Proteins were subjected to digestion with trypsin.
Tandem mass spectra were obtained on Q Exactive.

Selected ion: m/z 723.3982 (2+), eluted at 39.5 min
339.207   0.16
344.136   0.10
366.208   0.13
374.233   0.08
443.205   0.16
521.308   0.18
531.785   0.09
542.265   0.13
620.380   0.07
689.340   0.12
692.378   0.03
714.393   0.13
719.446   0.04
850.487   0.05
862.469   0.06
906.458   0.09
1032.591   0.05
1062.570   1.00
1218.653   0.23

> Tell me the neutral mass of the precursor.
Using (m/z − 1.00728) × 2, the mass is 1444.782 Da.

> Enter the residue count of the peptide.
13 residues long.

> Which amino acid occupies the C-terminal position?
Lysine (K).

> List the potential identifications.
QVGVPDMVVFLNK 99%

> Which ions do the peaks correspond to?
b_4-H2O+: 366.208
y_3+: 374.233
y_4+: 521.308
y_9++: 531.785
int(PDMVV): 542.265
y_5+: 620.380
precursor-H2O++: 714.393
y_6+: 719.446
y_7+: 850.487
y_9+: 1062.570
y_11+: 1218.653

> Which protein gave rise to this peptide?
Elongation factor Tu, chloroplastic (TUFA, P17745), residues 192 to 204; the same sequence is also encoded elsewhere (other genes: 2).

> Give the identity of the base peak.
m/z: 1062.570 | Ion: y_9+ | Description: the last 9 residues (PDMVVFLNK), charge 1+